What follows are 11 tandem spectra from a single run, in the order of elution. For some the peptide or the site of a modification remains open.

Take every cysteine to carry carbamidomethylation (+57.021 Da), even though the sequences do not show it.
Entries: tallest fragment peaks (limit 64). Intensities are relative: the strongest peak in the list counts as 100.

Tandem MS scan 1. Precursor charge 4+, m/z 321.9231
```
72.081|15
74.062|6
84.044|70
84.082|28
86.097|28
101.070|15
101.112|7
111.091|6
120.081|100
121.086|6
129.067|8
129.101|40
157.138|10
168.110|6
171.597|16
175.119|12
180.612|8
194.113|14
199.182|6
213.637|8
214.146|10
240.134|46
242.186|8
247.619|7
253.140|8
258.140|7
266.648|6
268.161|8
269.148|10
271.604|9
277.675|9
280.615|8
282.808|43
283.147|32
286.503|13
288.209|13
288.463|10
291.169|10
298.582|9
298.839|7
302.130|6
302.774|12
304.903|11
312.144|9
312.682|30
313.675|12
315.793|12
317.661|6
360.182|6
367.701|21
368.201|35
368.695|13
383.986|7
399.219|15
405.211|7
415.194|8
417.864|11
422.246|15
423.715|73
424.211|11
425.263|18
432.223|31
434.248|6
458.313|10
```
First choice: KEFQQAQHLR 0.98
Modified residues: none
Neutral mass: 1283.663 Da
Order taken from the database: K1-F3, A6-Q7, H8-L9
Peak labels: 175.12 (y1 +R); 425.26 (y3 +HL); 312.68 (y5 2+ +AQ); 405.21 (b3 +KEF); 368.20 (y6-NH3 2+); 432.22 (y7-NH3 2+); 240.13 (b2-H2O); 84.04 (immonium E-H2O); 84.08 (immonium K-NH3); 86.10 (immonium L/I); 101.07 (immonium Q); 120.08 (immonium F)

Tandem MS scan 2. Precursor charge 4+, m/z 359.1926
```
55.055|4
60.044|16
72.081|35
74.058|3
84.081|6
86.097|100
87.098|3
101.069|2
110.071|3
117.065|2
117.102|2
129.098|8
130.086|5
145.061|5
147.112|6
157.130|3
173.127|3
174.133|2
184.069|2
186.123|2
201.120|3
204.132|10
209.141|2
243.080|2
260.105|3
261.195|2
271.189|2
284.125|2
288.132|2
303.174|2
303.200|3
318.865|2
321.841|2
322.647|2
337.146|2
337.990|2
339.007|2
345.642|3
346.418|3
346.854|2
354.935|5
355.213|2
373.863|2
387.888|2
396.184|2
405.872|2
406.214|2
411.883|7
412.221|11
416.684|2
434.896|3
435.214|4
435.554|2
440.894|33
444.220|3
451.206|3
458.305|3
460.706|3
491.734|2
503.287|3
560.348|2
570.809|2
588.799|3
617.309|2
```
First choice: LSGGDHVHAGTVVGK 0.90
Modified residues: none
Neutral mass: 1432.741 Da
Order taken from the database: D5-H6, V7-A9, G10-V12
Peak labels: 147.11 (y1 +K); 74.06 (y1 2+); 204.13 (y2 +G); 303.20 (y3 +V); 560.35 (y6 +GTV); 373.86 (y11 3+); 588.80 (y12 2+ +G); 617.31 (y13 2+ +G); 411.88 (y13 3+); 440.89 (y14 3+ +S); 201.12 (b2 +LS); 284.13 (b6 2+); 130.09 (y1-NH3); 186.12 (y2-H2O); 173.13 (a2); 354.94 (precursor-NH3 4+); 117.07 (int SG-CO); 145.06 (int SG); 60.04 (immonium S); 72.08 (immonium V); 84.08 (immonium K-NH3); 86.10 (immonium L/I); 110.07 (immonium H); 87.10 (immonium L/I isotope)

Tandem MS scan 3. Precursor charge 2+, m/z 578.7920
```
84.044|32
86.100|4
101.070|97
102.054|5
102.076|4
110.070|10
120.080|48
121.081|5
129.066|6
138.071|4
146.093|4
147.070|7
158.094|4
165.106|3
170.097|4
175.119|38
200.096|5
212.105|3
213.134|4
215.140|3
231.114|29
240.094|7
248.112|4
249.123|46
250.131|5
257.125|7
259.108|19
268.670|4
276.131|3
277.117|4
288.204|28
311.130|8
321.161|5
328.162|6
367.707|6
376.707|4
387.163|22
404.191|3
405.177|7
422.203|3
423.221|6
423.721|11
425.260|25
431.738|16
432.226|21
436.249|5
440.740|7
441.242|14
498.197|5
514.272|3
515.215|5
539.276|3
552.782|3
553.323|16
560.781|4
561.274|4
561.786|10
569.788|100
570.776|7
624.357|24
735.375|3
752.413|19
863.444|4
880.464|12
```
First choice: EFQQAQHLR 0.99
Modified residues: none
Neutral mass: 1155.569 Da
Order taken from the database: none
Peak labels: 175.12 (y1 +R); 288.20 (y2 +L); 425.26 (y3 +H); 553.32 (y4 +Q); 624.36 (y5 +A); 752.41 (y6 +Q); 376.71 (y6 2+); 880.46 (y7 +Q); 440.74 (y7 2+); 514.27 (y8 2+ +F); 277.12 (b2 +EF); 405.18 (b3 +Q); 158.09 (y1-NH3); 863.44 (y7-NH3); 432.23 (y7-NH3 2+); 259.11 (b2-H2O); 387.16 (b3-H2O); 515.22 (b4-H2O); 102.05 (a1); 249.12 (a2); 569.79 (precursor-H2O 2+); 257.13 (int QQ); 276.13 (int FQ); 328.16 (int QQA); 404.19 (int FQQ); 84.04 (immonium E-H2O); 101.07 (immonium Q); 110.07 (immonium H); 120.08 (immonium F)

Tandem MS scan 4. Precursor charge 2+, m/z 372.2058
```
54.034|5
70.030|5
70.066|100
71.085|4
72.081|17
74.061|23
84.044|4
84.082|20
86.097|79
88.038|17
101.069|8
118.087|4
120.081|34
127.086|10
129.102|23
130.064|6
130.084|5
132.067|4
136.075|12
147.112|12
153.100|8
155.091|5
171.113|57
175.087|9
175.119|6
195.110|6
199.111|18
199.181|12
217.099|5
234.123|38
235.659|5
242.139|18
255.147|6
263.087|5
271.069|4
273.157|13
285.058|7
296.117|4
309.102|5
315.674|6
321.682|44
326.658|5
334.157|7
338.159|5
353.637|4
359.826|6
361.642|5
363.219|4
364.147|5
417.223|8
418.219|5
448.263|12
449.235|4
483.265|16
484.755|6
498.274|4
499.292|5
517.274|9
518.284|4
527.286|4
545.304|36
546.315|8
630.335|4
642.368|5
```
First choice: TPPPGFK 0.85
Modified residues: none
Organism: Brassica oleracea
Neutral mass: 742.397 Da
Order taken from the database: P4-F6
Peak labels: 147.11 (y1 +K); 448.26 (y4 +PGF); 545.30 (y5 +P); 273.16 (y5 2+); 642.37 (y6 +P); 321.68 (y6 2+); 199.11 (b2 +TP); 129.10 (y1-H2O); 130.08 (y1-NH3); 74.06 (a1); 171.11 (a2); 195.11 (int PP); 70.07 (immonium P); 84.08 (immonium K-NH3); 120.08 (immonium F)

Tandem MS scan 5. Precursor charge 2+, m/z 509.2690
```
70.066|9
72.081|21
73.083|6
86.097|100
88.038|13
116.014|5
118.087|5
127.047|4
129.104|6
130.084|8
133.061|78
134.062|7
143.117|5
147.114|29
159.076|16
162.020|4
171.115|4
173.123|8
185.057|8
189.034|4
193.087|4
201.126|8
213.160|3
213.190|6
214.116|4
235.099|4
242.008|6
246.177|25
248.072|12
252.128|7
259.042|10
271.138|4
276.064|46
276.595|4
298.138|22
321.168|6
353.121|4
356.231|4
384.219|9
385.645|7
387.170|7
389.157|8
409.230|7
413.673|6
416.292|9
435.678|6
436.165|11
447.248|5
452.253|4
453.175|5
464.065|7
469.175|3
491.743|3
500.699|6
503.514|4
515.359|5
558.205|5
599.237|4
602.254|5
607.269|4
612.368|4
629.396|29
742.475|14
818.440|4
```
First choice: DCINVGIVK 0.99
Modified residues: only the fixed ones
Organism: Brassica oleracea
Neutral mass: 1016.523 Da
Order taken from the database: D1-C2, G6-I7
Peak labels: 147.11 (y1 +K); 246.18 (y2 +V); 416.29 (y4 +GI); 515.36 (y5 +V); 629.40 (y6 +N); 742.48 (y7 +I); 276.06 (b2 +DC); 602.25 (b5 +INV); 130.08 (y1-NH3); 612.37 (y6-NH3); 88.04 (a1); 248.07 (a2); 213.16 (int IV); 214.12 (int NV); 271.14 (int NVG); 72.08 (immonium V); 86.10 (immonium L/I)

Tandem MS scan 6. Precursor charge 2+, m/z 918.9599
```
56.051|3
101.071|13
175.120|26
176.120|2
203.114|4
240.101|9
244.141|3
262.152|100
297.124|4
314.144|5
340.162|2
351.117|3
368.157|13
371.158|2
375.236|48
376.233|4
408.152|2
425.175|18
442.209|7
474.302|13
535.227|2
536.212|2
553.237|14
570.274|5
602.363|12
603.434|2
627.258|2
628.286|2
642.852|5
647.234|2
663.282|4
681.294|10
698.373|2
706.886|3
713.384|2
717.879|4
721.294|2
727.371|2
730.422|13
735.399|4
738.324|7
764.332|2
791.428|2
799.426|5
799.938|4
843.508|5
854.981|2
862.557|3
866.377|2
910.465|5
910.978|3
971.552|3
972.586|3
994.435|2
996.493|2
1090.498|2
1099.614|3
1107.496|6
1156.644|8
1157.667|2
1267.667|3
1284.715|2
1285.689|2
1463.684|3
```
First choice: (-17.03)-QQQGQQGQQLQQVISR 0.99
Modified residues: cyclisation to pyroglutamate on the N-terminus
Organism: Brassica oleracea
Neutral mass: 1835.905 Da
Order taken from the database: Q1-Q2
Peak labels: 175.12 (y1 +R); 262.15 (y2 +S); 375.24 (y3 +I); 474.30 (y4 +V); 602.36 (y5 +Q); 730.42 (y6 +Q); 843.51 (y7 +L); 971.55 (y8 +Q); 1099.61 (y9 +Q); 1156.64 (y10 +G); 1284.72 (y11 +Q); 642.85 (y11 2+); 706.89 (y12 2+ +Q); 735.40 (y13 2+ +G); 799.43 (y14 2+ +Q); 240.10 (b2 +(-17.03)-QQ); 368.16 (b3 +Q); 425.18 (b4 +G); 553.24 (b5 +Q); 681.29 (b6 +Q); 738.32 (b7 +G); 866.38 (b8 +Q); 994.44 (b9 +Q); 244.14 (y2-H2O); 713.38 (y6-NH3); 1267.67 (y11-NH3); 698.37 (y12-NH3 2+); 408.15 (b4-NH3); 535.23 (b5-H2O); 536.21 (b5-NH3); 663.28 (b6-H2O); 721.29 (b7-NH3); 1090.50 (b10-NH3); 340.16 (a3); 910.47 (precursor-NH3 2+); 314.14 (int QQG); 442.21 (int QQGQ); 101.07 (immonium Q)

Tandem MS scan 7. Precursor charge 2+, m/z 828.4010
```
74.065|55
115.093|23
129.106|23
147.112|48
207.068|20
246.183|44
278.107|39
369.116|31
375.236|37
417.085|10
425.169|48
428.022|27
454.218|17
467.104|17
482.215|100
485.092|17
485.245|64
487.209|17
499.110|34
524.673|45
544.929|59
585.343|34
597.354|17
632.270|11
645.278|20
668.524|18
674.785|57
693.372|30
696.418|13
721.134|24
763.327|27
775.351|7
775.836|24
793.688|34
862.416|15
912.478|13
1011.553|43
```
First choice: (-17.03)-QCPLYVGHETLEVK 0.90
Modified residues: cyclisation to pyroglutamate on the N-terminus
Organism: Brassica oleracea
Neutral mass: 1654.787 Da
Order taken from the database: Q1-P3, G7-E12
Peak labels: 147.11 (y1 +K); 246.18 (y2 +V); 912.48 (y8); 1011.55 (y9 +V); 369.12 (b3 +(-17.03)-QCP); 482.22 (b4 +L); 645.28 (b5 +Y); 454.22 (a4)

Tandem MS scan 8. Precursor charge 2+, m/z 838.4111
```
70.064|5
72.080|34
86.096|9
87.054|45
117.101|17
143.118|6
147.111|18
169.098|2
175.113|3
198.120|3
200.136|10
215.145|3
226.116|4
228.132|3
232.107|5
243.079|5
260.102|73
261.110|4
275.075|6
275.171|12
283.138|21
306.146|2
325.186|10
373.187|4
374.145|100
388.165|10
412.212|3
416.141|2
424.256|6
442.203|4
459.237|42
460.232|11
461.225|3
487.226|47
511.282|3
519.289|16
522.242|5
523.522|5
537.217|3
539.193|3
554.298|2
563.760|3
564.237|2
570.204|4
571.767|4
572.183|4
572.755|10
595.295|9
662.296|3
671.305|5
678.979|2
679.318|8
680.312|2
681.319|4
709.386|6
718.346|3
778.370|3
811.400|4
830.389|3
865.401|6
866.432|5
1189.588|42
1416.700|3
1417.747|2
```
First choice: VCNIPQVSVCPFQK 0.99
Modified residues: only the fixed ones
Neutral mass: 1674.808 Da
Order taken from the database: V1-C2, P5-V7, P11-F12
Peak labels: 147.11 (y1 +K); 275.17 (y2 +Q); 519.29 (y4 +PF); 679.32 (y5 +C); 778.37 (y6 +V); 865.40 (y7 +S); 1189.59 (y10 +PQV); 595.30 (y10 2+); 1416.70 (y12 +NI); 260.10 (b2 +VC); 374.15 (b3 +N); 487.23 (b4 +I); 811.40 (b7 +PQV); 662.30 (y5-NH3); 232.11 (a2); 198.12 (int PQ-CO); 200.14 (int NI-CO); 226.12 (int PQ); 228.13 (int NI); 275.08 (int CN); 412.21 (int PQVS); 511.28 (int PQVSV); 671.31 (int PQVSVC); 70.06 (immonium P); 72.08 (immonium V); 86.10 (immonium L/I); 87.05 (immonium N)

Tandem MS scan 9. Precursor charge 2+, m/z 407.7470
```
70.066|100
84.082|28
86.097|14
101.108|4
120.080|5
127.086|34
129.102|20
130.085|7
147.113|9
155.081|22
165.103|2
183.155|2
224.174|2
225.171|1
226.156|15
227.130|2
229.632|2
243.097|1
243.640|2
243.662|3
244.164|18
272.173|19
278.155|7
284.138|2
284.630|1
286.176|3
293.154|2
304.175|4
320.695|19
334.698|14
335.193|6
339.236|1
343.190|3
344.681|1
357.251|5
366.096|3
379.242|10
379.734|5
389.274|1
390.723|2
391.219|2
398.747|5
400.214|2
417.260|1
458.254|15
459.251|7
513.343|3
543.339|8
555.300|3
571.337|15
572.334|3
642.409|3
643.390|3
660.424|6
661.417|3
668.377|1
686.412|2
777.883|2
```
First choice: no peptide assigned
Neutral mass: 813.479 Da

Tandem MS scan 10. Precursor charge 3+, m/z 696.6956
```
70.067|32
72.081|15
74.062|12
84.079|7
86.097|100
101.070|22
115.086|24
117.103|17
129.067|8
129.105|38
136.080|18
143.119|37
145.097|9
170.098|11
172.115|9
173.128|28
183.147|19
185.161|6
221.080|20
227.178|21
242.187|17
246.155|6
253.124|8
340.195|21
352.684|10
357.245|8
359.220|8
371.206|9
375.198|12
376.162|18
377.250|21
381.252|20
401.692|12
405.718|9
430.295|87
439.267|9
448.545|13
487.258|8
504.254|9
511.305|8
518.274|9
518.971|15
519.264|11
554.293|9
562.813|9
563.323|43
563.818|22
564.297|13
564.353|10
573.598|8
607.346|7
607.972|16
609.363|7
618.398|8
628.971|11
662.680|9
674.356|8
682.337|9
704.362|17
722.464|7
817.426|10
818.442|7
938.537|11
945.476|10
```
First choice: GLPLEVISNGYQISLEEAR 0.90
Modified residues: none
Organism: Brassica oleracea
Neutral mass: 2087.065 Da
Order taken from the database: G1-L4, E5-V6, I7-I13, S14-E16, A18-R19
Peak labels: 246.16 (y2 +AR); 375.20 (y3 +E); 704.36 (y6 +SLE); 352.68 (y6 2+); 381.25 (b4); 609.36 (b6 +EV); 143.12 (a2); 70.07 (immonium P); 72.08 (immonium V); 86.10 (immonium L/I); 101.07 (immonium Q)

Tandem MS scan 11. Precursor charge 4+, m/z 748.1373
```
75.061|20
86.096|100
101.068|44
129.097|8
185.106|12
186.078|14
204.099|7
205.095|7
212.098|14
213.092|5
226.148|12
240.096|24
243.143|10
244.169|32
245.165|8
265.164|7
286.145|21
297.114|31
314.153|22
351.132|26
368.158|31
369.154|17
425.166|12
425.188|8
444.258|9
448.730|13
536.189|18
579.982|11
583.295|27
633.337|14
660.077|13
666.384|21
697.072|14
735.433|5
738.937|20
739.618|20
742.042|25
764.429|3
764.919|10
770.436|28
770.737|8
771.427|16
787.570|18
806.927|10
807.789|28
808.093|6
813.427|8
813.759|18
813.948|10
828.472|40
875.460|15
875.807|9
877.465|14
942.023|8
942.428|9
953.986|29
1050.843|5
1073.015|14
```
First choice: (-17.03)-QQQGQQGQQLQQVISRIYQTATHLPK 0.90
Modified residues: cyclisation to pyroglutamate on the N-terminus
Organism: Brassica oleracea
Neutral mass: 2988.520 Da
Order taken from the database: Q1-Q2, G4-Q6, G7-L10, Q11-V13, I14-T20, A21-L24, P25-K26
Peak labels: 244.17 (y2 +PK); 666.38 (y6); 764.43 (y13 2+); 942.02 (y16 2+ +QQV); 770.44 (y20 3+); 240.10 (b2 +(-17.03)-QQ); 368.16 (b3 +Q); 351.13 (b3-NH3); 212.10 (a2); 86.10 (immonium L/I)

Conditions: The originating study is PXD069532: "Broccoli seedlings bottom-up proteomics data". The sample originates from Brassica oleracea var. italica. Bottom-up proteomics of broccoli seedlings pre-treated with a biostimulant and then exposed to salt stress. Three replicates per treatment were analysed. Sample details: material: seedlings. Digestion protease: trypsin. MS/MS on 6550 iFunnel Q-TOF LC/MS, fragmentation by HCD.